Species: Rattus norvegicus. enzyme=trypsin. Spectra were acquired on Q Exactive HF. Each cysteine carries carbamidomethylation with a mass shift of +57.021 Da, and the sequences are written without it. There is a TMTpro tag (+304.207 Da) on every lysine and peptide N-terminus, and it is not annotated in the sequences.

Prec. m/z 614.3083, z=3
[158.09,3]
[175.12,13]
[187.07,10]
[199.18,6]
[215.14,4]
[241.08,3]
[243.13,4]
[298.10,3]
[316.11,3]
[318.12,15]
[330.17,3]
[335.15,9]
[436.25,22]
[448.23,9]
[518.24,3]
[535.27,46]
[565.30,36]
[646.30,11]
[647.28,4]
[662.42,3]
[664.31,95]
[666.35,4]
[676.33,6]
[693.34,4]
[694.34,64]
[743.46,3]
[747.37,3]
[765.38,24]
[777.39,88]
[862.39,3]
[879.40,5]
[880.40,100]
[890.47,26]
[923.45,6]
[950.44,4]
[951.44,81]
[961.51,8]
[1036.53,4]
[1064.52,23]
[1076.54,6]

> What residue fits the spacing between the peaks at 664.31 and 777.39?
The residue matching the gap of 113.08 is leucine or isoleucine (L/I), residue mass 113.08.

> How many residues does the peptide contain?
13 residues.

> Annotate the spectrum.
158.09 (y1-17), 175.12 (y1), 187.07 (internal AD), 215.14 (internal IE-28), 243.13 (internal IE), 298.10 (internal EAD-18), 316.11 (internal EAD), 318.12 (y2-17), 330.17 (internal IES), 335.15 (y2), 436.25 (b1), 448.23 (y3), 518.24 (y4-17), 535.27 (y4), 565.30 (b2), 646.30 (y5-18), 647.28 (y5-17), 664.31 (y5), 666.35 (a3), 676.33 (b3-18), 694.34 (b3), 747.37 (b4-18), 765.38 (b4), 777.39 (y6), 862.39 (b5-18), 880.40 (b5), 890.47 (y7), 923.45 (a6), 951.44 (b6), 961.51 (y8), 1036.53 (a7), 1064.52 (b7), 1076.54 (y9)

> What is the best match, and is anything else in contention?
1. MEEADALIESLCR, confident

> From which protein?
26S proteasome non-ATPase regulatory subunit 1 (Psmd1, O88761), residues 560 to 572.

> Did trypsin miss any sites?
No, none.